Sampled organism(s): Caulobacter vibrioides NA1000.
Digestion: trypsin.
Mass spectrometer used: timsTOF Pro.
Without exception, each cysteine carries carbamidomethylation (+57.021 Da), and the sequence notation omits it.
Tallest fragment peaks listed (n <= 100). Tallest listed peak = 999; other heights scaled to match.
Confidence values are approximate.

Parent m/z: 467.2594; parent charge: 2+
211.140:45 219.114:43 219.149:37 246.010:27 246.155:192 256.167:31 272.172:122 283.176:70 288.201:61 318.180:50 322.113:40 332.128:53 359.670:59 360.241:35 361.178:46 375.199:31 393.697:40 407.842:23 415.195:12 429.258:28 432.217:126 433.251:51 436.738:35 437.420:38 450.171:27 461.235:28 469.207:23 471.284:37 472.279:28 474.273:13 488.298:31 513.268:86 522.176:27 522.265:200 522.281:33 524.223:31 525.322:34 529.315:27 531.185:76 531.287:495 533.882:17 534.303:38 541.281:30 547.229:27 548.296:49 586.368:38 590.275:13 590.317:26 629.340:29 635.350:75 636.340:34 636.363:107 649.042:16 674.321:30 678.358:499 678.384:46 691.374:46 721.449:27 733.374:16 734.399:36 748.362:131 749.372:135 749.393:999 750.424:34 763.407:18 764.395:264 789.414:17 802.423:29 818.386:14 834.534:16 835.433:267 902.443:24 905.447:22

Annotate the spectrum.
246.155  y_2+ +AR
361.178  y_3+ +D
432.217  y_4+ +A
531.287  y_5+ +V
678.358  y_6+ +F
749.393  y_7+ +A
375.199  y_7++
256.167  b_3+ +AIA
415.195  y_4-NH3+
513.268  y_5-H2O+
219.114  internal-AF
318.180  internal-AFV

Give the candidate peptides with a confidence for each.
AIAFVADAR (confidence 0.99)
Likely interfering peptide: VAELFEAR, 2+, precursor 467.75. Ions: y_4+ 522.265, y_5+ 635.350, y_6+ 764.395, y_7+ 835.433